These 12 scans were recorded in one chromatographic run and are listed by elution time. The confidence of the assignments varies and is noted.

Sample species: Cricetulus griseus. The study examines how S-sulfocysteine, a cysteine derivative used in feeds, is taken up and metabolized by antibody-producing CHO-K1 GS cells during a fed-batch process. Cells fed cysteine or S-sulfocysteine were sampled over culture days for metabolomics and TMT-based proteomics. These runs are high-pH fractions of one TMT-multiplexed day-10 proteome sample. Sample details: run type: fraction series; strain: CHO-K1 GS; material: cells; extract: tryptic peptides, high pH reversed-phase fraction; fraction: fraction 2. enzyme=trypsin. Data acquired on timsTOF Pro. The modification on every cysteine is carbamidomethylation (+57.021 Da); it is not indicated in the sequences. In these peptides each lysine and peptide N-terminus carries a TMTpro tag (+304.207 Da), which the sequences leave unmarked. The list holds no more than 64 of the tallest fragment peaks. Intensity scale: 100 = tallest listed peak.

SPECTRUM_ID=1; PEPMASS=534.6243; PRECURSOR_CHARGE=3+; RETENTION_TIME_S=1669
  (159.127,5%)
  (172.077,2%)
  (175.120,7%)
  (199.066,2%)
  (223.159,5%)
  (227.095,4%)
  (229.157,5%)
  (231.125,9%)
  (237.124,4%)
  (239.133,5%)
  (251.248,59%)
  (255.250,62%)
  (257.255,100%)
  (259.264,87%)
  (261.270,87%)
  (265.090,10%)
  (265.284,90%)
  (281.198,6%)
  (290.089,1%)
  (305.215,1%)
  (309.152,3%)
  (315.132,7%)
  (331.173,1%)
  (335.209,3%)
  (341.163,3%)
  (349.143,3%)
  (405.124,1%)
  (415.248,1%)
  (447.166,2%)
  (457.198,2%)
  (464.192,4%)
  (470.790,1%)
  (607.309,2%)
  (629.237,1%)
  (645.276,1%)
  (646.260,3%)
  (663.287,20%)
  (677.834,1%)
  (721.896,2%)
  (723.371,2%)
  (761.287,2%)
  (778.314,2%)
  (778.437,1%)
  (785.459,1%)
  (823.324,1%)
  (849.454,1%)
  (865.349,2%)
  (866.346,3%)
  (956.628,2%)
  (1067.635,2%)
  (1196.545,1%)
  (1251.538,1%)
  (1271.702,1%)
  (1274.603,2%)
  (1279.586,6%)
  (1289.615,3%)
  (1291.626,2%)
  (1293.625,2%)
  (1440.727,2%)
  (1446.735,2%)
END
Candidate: KSDQACER, probability 0.90
Monoisotopic mass: 1600.8488 Da | Share of listed intensity explained: 7% | Termini: one end was not made by the enzyme | Order not shown by the fragments: C6-E7
Peaks accounted for:
* 175.120 = y1
* 305.215 = intact tag
* 447.166 = y3-NH3
* 464.192 = y3
* 645.276 = y5-H2O
* 646.260 = y5-NH3
* 663.287 = y5
* 761.287 = y6-NH3
* 778.314 = y6
* 865.349 = y7
* 1067.635 = b4

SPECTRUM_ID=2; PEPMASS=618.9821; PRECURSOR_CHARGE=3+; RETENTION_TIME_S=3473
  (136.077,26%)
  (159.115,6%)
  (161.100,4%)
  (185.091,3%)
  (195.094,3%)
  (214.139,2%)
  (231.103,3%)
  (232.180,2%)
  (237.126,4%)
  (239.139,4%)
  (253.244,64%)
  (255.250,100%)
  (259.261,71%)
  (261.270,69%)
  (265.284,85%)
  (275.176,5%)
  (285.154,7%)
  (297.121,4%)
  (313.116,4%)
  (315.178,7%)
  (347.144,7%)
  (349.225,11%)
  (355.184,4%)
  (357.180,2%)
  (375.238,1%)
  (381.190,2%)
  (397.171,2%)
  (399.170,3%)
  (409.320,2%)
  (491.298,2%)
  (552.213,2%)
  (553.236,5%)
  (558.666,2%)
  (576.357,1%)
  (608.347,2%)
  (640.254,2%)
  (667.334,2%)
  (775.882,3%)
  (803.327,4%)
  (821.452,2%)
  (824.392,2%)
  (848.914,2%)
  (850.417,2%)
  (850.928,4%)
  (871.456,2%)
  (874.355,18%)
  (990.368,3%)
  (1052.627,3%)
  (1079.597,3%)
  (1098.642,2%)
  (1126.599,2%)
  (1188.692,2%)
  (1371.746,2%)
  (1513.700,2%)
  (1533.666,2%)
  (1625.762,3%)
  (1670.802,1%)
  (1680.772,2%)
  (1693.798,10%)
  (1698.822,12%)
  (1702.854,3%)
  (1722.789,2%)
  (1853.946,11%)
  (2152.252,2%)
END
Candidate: KEDAYSCSMR, probability 0.45
Peaks accounted for:
* 136.077 = imm. Y
* 491.298 = b3++
* 608.347 = b5++
* 640.254 = y5
* 803.327 = y6
* 874.355 = y7
* 1052.627 = b4

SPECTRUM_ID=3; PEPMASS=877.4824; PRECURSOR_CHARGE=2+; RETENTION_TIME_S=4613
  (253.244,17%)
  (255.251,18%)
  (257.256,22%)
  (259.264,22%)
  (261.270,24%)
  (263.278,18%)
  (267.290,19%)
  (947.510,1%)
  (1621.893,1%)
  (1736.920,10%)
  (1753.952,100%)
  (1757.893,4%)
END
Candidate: LEGDNIQDKN, probability 0.60
Peaks accounted for:
* 1621.893 = b9
* 1753.952 = precursor

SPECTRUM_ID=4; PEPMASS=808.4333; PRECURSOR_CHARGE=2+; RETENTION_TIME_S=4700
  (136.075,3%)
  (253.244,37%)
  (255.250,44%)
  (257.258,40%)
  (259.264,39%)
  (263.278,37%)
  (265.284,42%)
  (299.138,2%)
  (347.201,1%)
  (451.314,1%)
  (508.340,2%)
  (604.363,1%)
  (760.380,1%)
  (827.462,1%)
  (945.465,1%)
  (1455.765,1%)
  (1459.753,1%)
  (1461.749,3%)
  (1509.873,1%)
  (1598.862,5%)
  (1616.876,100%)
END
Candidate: YYENAYGK, probability 0.75
Peaks accounted for:
* 136.075 = imm. Y
* 451.314 = y1
* 508.340 = y2
* 760.380 = b3
* 945.465 = b5

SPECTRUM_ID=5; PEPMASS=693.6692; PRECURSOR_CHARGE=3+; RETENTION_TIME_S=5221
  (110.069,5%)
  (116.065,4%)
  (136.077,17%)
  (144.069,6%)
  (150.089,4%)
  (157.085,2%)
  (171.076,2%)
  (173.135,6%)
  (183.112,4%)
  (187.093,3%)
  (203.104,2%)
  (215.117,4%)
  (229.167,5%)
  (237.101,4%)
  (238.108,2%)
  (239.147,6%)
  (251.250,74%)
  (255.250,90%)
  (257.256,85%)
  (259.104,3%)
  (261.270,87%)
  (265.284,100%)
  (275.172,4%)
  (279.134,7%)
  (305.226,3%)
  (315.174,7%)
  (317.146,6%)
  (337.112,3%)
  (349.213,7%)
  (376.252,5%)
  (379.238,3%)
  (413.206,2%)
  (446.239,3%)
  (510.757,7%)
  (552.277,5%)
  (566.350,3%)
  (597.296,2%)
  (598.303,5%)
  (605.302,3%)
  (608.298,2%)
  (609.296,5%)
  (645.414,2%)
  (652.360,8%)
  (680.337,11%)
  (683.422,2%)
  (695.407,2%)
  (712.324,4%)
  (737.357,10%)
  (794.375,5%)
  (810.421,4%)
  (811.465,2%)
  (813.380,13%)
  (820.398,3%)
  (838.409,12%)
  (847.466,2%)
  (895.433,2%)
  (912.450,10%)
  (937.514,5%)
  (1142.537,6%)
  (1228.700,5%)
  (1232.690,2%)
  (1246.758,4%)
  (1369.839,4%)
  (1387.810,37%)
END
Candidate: SCGAGTVTEVTDYTTGR, probability 0.90
Monoisotopic mass: 2077.9911 Da | Share of listed intensity explained: 15% | Termini: one end was not made by the enzyme | Order not shown by the fragments: S1-C2, T8-E9, Y13-R17
Peaks accounted for:
* 136.077 = imm. Y
* 215.117 = y2-NH3
* 315.174 = y3-H2O
* 552.277 = b2
* 597.296 = y5
* 609.296 = b3
* 680.337 = b4
* 712.324 = y6
* 737.357 = b5
* 813.380 = y7
* 820.398 = b6-H2O
* 838.409 = b6
* 895.433 = y8-NH3
* 912.450 = y8
* 1142.537 = y10

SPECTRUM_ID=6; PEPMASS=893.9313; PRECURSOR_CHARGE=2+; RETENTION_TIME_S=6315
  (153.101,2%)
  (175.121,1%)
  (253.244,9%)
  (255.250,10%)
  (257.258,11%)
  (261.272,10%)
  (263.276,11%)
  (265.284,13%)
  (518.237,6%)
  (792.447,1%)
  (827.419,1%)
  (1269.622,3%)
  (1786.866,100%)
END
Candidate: GTITDASGFDPMRD, probability 0.60
Peaks accounted for:
* 518.237 = y4
* 792.447 = b5
* 827.419 = b13++
* 1269.622 = b10
* 1786.866 = precursor

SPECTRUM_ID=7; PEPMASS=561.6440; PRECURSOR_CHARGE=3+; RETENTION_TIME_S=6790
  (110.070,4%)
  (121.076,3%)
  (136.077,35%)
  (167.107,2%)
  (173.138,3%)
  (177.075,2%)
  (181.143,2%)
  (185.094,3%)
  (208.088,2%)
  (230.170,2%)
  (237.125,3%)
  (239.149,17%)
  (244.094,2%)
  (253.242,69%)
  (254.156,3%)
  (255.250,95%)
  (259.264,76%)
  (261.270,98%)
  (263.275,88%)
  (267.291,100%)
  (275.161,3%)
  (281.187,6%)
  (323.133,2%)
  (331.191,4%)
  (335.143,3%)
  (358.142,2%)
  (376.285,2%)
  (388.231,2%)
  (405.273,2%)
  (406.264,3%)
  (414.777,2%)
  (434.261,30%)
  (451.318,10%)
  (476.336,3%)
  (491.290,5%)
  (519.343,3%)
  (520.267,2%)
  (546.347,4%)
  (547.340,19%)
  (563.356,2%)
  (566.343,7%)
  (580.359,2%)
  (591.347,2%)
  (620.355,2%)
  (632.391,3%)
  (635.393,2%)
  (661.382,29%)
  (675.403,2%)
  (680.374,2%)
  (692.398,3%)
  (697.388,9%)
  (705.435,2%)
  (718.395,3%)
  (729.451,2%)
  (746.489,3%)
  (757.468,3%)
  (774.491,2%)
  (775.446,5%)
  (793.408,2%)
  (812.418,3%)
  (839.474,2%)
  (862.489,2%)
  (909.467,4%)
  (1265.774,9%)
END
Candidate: EINLPDMDK, probability 0.90
Monoisotopic mass: 1681.9206 Da | Share of listed intensity explained: 15% | Termini: one end was not made by the enzyme | Order not shown by the fragments: none
Peaks accounted for:
* 275.161 = y2-NH3++
* 406.264 = a1
* 434.261 = b1
* 451.318 = y1
* 519.343 = a2
* 547.340 = b2
* 566.343 = y2
* 661.382 = b3
* 697.388 = y3
* 812.418 = y4
* 909.467 = y5

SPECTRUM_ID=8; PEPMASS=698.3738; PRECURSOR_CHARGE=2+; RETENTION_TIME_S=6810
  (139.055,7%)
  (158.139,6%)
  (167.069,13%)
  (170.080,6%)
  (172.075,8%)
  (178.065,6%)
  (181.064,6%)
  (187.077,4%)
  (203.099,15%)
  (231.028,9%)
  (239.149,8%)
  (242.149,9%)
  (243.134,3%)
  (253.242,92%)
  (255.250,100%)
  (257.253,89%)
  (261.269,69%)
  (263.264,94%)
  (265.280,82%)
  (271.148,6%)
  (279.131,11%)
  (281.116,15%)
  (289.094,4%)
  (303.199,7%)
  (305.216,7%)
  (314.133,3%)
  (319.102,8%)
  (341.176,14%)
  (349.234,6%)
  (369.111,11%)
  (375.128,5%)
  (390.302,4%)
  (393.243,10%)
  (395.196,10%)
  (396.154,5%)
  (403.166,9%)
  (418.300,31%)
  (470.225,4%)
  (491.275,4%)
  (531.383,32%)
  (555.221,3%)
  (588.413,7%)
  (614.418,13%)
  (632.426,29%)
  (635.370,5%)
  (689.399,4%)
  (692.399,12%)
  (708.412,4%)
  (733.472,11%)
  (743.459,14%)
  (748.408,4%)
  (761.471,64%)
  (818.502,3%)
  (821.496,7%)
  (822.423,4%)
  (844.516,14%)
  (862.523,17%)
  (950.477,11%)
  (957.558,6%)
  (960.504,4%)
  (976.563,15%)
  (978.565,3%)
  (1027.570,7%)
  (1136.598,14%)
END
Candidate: LITETNCQL, probability 0.99
Monoisotopic mass: 1394.7400 Da | Share of listed intensity explained: 25% | Termini: one end was not made by the enzyme | Order not shown by the fragments: Q8-L9
Peaks accounted for:
* 242.149 = y2-H2O
* 243.134 = y2-NH3
* 305.216 = intact tag
* 390.302 = a1
* 403.166 = y3-NH3
* 418.300 = b1
* 531.383 = b2
* 614.418 = b3-H2O
* 632.426 = b3
* 743.459 = b4-H2O
* 761.471 = b4
* 844.516 = b5-H2O
* 862.523 = b5
* 976.563 = b6
* 1136.598 = b7

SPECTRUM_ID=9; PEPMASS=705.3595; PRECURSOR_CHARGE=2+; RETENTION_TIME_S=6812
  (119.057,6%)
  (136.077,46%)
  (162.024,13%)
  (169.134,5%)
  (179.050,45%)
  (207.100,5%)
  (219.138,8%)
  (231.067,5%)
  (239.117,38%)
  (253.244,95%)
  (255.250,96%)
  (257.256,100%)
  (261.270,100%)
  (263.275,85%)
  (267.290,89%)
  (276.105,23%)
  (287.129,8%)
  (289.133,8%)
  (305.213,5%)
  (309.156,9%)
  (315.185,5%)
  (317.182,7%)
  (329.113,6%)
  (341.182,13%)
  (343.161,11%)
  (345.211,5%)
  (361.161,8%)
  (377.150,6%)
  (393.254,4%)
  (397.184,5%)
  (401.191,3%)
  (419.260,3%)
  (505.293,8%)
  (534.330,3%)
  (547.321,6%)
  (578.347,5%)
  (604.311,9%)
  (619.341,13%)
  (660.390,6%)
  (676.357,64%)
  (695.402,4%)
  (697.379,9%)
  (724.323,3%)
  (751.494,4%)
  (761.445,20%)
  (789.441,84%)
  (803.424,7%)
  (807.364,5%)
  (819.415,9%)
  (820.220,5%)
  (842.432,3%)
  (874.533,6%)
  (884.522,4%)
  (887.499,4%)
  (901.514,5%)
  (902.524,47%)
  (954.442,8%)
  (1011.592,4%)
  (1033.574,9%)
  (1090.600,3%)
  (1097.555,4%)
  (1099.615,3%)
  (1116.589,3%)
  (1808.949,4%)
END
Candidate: AENGLLMTPC, probability 0.99
Monoisotopic mass: 1408.7015 Da | Share of listed intensity explained: 27% | Termini: one end was not made by the enzyme | Order not shown by the fragments: A1-E2
Peaks accounted for:
* 179.050 = y1
* 276.105 = y2
* 305.213 = intact tag
* 377.150 = y3
* 505.293 = b2
* 619.341 = b3
* 676.357 = b4
* 761.445 = a5
* 789.441 = b5
* 874.533 = a6
* 884.522 = b6-H2O
* 902.524 = b6
* 1033.574 = b7
* 1116.589 = b8-H2O

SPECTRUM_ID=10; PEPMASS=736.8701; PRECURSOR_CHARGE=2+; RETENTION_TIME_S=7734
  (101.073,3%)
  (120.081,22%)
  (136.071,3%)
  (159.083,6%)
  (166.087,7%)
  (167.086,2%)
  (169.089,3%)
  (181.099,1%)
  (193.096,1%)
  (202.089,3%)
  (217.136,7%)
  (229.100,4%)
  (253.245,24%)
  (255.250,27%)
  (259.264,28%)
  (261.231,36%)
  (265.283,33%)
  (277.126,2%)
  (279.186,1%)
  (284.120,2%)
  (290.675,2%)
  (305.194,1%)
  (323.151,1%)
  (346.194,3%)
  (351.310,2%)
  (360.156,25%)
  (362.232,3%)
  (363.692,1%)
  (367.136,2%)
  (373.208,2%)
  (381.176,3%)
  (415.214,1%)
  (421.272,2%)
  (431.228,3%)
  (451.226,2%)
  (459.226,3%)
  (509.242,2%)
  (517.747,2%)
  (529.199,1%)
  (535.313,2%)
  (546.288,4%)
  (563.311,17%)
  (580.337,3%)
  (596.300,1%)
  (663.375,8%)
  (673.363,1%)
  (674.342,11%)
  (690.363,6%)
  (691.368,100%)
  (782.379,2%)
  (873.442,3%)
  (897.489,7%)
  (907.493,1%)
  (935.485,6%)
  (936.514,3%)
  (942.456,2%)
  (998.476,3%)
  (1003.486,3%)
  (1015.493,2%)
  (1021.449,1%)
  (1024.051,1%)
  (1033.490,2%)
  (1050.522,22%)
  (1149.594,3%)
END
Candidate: GSNQPFDVSAF, probability 0.99
Monoisotopic mass: 1471.7268 Da | Share of listed intensity explained: 49% | Termini: one end was not made by the enzyme | Order not shown by the fragments: S2-N3, P5-F6, S9-A10
Peaks accounted for:
* 120.081 = imm. F
* 166.087 = y1
* 360.156 = int PFD
* 362.232 = b1
* 421.272 = a2
* 459.226 = int PFDV
* 535.313 = a3
* 546.288 = b3-NH3
* 563.311 = b3
* 663.375 = a4
* 673.363 = b4-H2O
* 674.342 = b4-NH3
* 691.368 = b4
* 782.379 = y7
* 907.493 = a6
* 935.485 = b6
* 1033.490 = b7-NH3
* 1050.522 = b7
* 1149.594 = b8

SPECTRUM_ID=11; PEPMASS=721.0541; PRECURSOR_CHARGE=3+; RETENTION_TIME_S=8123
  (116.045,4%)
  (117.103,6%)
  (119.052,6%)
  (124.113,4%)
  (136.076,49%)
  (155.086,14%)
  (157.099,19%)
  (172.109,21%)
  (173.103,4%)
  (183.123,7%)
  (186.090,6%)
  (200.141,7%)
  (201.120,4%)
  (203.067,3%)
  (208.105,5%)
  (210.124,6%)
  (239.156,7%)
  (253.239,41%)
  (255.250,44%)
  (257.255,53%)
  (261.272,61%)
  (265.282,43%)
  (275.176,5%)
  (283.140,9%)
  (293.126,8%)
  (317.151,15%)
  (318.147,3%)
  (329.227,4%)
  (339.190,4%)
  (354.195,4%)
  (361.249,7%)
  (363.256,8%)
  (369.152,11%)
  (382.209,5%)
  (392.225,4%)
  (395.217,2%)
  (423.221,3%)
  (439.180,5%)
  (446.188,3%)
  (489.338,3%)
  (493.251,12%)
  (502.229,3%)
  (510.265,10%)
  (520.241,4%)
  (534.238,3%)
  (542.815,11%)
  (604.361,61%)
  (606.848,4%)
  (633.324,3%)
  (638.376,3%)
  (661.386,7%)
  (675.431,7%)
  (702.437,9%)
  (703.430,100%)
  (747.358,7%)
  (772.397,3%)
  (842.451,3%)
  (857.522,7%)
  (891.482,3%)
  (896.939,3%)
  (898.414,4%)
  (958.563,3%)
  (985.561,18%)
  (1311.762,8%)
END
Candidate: AIDVPGQVQVYELQPSN, probability 0.70
Peaks accounted for:
* 136.076 = imm. Y
* 203.067 = y2-NH3
* 283.140 = int PGQ
* 317.151 = y3
* 382.209 = int VPGQ
* 489.338 = b2
* 510.265 = int PGQVQ
* 520.241 = int QVYE
* 604.361 = b3
* 703.430 = b4
* 857.522 = b6
* 985.561 = b7
* 1311.762 = b10

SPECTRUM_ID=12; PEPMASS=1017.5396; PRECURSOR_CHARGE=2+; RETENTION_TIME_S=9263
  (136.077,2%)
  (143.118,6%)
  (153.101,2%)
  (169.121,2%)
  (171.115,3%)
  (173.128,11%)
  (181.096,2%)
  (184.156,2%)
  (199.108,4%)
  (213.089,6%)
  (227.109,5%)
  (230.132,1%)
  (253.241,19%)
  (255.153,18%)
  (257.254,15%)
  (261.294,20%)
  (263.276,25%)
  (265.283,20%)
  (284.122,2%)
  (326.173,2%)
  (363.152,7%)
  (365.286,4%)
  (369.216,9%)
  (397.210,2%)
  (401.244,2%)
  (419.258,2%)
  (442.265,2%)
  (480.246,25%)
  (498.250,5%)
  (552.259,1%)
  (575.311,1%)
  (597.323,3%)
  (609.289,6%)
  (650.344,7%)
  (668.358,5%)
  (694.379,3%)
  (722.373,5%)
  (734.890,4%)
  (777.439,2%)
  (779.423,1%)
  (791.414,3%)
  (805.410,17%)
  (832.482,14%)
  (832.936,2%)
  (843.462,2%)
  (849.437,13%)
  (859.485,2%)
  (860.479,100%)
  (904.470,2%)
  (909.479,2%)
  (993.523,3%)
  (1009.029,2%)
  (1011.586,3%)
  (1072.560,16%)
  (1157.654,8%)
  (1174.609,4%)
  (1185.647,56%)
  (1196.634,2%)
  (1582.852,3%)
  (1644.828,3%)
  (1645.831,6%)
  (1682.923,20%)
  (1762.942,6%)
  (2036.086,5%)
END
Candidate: NSSGPIPDLPEGITVAY, probability 0.90
Monoisotopic mass: 2033.0642 Da | Share of listed intensity explained: 46% | Termini: one end was not made by the enzyme | Order not shown by the fragments: S2-G4, P5-I6, P7-D8, P10-Y17
Peaks accounted for:
* 136.077 = imm. Y
* 143.118 = int GI-CO
* 171.115 = int GI
* 213.089 = int PD
* 284.122 = int PEG
* 326.173 = int IPD
* 397.210 = int LPEG
* 419.258 = b1
* 575.311 = b3-H2O
* 597.323 = int PEGITV
* 609.289 = int PDLPEG
* 650.344 = b4
* 832.482 = a6
* 843.462 = b6-NH3
* 849.437 = y8
* 860.479 = b6
* 1009.029 = precursor-NH3++
* 1072.560 = b8
* 1157.654 = a9
* 1174.609 = y11
* 1185.647 = b9